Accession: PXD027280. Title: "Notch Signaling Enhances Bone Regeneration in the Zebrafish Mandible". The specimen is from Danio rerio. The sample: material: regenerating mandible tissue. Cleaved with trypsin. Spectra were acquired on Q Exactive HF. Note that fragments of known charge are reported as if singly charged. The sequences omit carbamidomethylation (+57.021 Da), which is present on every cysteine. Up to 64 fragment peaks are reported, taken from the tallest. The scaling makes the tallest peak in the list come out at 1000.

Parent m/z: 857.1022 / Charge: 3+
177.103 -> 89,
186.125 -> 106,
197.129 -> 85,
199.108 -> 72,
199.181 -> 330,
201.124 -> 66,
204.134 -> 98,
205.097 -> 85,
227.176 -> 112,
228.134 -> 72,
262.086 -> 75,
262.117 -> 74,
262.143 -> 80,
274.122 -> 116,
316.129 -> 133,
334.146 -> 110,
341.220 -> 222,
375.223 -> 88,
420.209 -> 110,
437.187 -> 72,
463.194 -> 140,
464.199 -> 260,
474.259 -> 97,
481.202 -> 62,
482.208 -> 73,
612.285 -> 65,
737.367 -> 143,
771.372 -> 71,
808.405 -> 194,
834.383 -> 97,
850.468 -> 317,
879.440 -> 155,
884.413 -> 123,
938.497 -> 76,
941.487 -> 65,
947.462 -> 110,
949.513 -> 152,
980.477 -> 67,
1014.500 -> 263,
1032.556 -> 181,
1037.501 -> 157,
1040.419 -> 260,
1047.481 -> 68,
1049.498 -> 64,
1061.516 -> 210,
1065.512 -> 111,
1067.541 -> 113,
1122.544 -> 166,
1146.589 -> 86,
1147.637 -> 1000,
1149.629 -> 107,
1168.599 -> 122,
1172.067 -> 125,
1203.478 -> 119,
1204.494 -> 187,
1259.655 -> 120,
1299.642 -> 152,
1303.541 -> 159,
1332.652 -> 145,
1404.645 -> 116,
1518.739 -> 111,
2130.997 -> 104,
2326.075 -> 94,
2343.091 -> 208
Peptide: IINVSSTAHQWGTINLEDINSEK (probable)
Formula: C111H177N31O39
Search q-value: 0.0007
Species: Danio rerio
Fragment assignments: 199.181: a2, 227.176: b2, 341.220: b3, 834.383: y7, 947.462: y8, 1061.516: y9, 1065.512: y19++, 1172.067: y21++, 1332.652: y12, 1518.739: y13, 2326.075: y21-NH3, 2343.091: y21